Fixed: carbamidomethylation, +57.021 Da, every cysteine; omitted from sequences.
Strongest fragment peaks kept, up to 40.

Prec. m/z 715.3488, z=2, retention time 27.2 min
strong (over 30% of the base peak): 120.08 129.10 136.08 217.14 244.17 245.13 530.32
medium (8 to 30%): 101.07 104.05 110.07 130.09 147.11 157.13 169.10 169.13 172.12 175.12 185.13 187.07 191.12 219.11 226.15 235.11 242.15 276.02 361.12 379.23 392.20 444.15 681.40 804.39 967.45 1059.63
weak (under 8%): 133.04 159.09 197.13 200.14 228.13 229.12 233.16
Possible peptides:
1. MLFAYCEATVPK (prob. 99%)
Matched intensity: 67%
Cleavages seen: 6 of 11
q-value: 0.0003
Peak annotations: 217.14 = a2, 120.08 = F immonium, 244.17 = y2, 136.08 = Y immonium, 245.13 = b2, 129.10 = y1-H2O, 104.05 = M immonium, 147.11 = y1, 392.20 = b3, 361.12 = internal CEA, 219.11 = internal FA, 130.09 = y1-NH3, 191.12 = internal FA-CO, 226.15 = y2-H2O, 169.13 = internal VP-CO, 235.11 = internal AY, 804.39 = y7, 967.45 = y8, 197.13 = internal VP, 133.04 = C(cam) immonium

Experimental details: Digest: trypsin. Recorded with HCD fragmentation (instrument: Q Exactive).